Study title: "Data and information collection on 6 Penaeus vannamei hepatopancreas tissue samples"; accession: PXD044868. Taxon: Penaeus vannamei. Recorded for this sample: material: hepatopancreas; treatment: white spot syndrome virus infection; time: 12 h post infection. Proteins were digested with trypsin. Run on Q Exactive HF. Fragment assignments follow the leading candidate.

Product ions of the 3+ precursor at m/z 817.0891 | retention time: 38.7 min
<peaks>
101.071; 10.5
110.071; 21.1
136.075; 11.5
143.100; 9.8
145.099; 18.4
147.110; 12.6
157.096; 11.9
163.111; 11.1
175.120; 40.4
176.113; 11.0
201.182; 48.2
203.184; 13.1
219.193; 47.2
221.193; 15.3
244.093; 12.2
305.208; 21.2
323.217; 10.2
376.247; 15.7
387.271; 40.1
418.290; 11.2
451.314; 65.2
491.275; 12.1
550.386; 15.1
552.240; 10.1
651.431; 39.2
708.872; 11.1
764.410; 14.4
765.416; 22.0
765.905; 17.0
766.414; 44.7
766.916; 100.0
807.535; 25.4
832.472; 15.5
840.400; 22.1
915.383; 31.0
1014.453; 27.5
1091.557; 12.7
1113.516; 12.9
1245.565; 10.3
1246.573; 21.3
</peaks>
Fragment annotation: 101.071 imm(Q); 110.071 imm(H); 451.314 y1; 550.386 y2; 552.240 b5; 651.431 y3; 807.535 y5; 832.472 y13^2; 915.383 b8; 1014.453 b9; 1113.516 b10
Peptide candidates:
1) DIHGESFEVVDQSAQGVTVK(itraq8) (prob. 0.90)
Modifications: an iTRAQ 8-plex tag on K20
Calculated mass: 2448.2439 Da
Intensity explained: 30%
Protein match: Glucosidase II subunit alpha (C7M84_001073, A0A3R7PRD0)
Protein positions: 110-129
Residues whose order the peaks leave open: D1-E5, S6-F7, D11-Q15, G16-V17